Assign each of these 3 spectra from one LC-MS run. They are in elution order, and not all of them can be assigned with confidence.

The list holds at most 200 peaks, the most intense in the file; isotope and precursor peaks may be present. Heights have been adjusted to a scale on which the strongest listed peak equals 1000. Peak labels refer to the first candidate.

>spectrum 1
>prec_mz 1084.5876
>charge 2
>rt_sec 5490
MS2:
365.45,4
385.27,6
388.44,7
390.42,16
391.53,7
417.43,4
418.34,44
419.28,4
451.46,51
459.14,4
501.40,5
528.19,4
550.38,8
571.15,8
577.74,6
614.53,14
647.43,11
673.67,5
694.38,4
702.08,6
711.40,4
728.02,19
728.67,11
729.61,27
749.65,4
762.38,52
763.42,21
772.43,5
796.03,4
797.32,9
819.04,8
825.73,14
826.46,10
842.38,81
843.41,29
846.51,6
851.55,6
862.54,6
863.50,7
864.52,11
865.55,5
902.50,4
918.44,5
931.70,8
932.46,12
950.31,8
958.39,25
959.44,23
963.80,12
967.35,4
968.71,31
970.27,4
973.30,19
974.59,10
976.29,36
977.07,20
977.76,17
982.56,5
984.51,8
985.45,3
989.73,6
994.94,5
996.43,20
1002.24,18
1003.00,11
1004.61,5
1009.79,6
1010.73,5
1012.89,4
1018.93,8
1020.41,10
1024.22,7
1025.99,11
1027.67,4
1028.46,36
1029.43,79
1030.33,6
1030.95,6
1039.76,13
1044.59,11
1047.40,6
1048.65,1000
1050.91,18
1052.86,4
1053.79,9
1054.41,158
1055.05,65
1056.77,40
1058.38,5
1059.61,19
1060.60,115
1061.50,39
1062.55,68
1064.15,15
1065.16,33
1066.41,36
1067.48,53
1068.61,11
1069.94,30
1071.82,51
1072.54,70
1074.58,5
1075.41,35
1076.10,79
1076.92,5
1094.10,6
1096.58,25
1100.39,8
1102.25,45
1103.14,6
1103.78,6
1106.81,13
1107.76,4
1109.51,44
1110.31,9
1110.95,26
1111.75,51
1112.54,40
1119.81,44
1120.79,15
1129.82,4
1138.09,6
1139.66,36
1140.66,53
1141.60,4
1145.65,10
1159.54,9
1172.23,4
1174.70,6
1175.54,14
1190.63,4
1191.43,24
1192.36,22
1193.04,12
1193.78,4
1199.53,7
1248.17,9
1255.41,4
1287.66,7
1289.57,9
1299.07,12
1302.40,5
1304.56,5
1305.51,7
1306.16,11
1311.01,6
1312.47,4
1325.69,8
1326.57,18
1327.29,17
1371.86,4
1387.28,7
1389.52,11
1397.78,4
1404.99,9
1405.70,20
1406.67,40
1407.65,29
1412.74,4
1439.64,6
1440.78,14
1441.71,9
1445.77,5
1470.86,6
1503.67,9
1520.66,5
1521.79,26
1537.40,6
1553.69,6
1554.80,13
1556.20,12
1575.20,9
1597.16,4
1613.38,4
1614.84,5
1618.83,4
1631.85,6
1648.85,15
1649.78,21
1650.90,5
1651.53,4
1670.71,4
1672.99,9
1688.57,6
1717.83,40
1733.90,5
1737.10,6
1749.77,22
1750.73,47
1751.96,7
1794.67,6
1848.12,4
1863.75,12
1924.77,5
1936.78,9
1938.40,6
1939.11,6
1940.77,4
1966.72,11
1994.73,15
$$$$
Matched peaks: 418.34 b1+, 419.28 b1+ iso1, 451.46 y1+, 762.38 b4+, 763.42 b4+ iso1, 958.39 b6-H2O+, 1029.43 y5+, 1030.33 y5+ iso1, 1139.66 b7+, 1406.67 y8+, 1407.65 y8+ iso1, 1521.79 y9+, 1649.78 y10+, 1650.90 y10+ iso1, 1717.83 b11+, 1750.73 y11+
Ranking:
#1 [TMTpro]-ITQDTLYWN[Deamidated]NYK[TMTpro] (prob. 80%)
#2 [TMTpro]-ITQDTLYWNN[Deamidated]YK[TMTpro] (prob. 5%)

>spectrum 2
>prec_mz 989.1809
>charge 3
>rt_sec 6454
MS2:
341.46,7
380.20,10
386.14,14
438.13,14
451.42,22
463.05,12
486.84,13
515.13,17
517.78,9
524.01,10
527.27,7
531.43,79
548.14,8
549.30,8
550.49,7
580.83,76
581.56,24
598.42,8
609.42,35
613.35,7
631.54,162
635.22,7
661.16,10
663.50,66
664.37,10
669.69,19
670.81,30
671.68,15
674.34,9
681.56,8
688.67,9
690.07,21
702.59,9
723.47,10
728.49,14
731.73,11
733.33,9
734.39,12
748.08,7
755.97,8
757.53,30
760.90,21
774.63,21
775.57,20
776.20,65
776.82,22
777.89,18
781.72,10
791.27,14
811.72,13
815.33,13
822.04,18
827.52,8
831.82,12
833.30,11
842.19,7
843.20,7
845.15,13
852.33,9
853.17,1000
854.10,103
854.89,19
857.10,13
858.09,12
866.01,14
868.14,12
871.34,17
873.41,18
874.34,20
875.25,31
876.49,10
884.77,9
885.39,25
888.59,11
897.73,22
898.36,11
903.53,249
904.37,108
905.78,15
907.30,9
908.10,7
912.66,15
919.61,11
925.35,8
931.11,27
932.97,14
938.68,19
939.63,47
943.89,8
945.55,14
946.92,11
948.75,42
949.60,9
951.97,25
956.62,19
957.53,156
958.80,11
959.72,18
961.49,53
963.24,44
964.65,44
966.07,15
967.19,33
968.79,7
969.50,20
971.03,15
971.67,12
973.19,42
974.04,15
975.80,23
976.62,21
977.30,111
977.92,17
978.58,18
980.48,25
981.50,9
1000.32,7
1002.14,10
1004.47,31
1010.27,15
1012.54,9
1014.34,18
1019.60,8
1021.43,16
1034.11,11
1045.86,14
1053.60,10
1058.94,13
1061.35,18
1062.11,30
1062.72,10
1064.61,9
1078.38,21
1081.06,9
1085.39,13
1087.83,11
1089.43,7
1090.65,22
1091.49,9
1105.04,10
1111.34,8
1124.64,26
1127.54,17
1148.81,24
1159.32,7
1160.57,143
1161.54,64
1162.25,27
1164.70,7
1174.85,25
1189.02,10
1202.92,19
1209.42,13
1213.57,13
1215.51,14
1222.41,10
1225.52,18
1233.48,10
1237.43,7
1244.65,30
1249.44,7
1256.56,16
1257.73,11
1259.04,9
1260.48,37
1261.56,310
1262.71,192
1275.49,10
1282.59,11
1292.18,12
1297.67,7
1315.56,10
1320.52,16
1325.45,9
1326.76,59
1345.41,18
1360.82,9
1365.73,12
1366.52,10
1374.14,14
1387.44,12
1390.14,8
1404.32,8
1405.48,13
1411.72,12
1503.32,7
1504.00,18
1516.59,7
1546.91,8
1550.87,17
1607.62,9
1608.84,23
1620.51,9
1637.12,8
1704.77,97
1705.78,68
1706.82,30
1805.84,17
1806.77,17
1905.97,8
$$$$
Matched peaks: 631.54 b9++, 663.50 y12++, 853.17 y16++, 885.39 y8+, 903.53 y17++, 1160.57 b8+, 1261.56 b9+, 1262.71 b9+ iso1, 1704.77 y16+, 1705.78 y16+ iso1
Ranking:
#1 [TMTpro]-GWDLVDAVTPGPQPTLEQLEEGGPR (prob. 99%)

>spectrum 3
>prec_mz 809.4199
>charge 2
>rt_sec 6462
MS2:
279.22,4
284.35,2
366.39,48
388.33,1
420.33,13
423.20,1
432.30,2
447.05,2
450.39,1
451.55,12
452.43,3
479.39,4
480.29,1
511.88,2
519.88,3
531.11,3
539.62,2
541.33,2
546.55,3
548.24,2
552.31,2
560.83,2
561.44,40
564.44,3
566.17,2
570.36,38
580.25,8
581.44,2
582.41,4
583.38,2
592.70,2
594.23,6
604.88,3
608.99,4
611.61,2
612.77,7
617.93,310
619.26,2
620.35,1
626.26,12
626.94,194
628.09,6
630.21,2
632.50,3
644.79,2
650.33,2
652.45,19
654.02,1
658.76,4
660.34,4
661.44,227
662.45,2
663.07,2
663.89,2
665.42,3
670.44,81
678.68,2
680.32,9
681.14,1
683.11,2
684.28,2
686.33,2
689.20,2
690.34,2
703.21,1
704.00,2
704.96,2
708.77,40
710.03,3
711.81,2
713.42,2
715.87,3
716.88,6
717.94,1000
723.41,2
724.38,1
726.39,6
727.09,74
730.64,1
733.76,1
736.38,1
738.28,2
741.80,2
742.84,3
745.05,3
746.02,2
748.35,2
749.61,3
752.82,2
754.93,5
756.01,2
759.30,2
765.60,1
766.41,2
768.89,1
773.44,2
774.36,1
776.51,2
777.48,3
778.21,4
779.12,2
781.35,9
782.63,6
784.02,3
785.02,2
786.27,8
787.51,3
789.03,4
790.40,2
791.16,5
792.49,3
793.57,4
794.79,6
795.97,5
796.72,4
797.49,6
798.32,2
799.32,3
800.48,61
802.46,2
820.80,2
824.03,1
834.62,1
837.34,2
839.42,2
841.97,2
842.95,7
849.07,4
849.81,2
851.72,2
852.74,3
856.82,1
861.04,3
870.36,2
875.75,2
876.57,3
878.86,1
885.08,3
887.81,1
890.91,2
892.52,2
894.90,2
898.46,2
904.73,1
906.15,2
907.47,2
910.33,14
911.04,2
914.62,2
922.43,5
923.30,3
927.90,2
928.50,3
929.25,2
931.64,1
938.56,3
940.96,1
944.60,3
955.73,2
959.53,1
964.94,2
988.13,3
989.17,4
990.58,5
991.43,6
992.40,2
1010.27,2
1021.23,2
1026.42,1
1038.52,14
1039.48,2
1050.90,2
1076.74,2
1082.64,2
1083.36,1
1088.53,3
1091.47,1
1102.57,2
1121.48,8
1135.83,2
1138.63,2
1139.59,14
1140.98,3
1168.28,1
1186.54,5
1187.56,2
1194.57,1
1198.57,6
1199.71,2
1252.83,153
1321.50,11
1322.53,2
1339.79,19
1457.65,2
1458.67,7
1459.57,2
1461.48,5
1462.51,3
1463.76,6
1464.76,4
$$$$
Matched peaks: 366.39 y3+, 800.48 parent-H2O++, 1252.83 b8+
Ranking:
#1 [TMTpro]-DPYTEQTISLF (prob. 90%)

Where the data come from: Source species: Homo sapiens. Urea lysis, reduction/alkylation, LysC/trypsin digestion, TMTpro 16-plex labelling, high-pH RP fractionation (24 proteome fractions; Fe-NTA then TiO2 phosphoenrichment), nanoLC C18 120 min on Orbitrap Fusion Lumos, SPS-MS3 for proteome, HCD MS2 for phosphoproteome. Sample details: material: cultured cells; health: pancreatic ductal adenocarcinoma (KRAS mutant); extract: total peptides (global proteome); multiplexed conditions: SCH772984 1 uM vs vehicle (DMSO), 1 h and 24 h; fraction: 16. Enzymatic digestion was performed using trypsin. The mass spectrometer used was Orbitrap Fusion Lumos, with CID as the fragmentation method. Fragment m/z values are accurate only to about 0.5.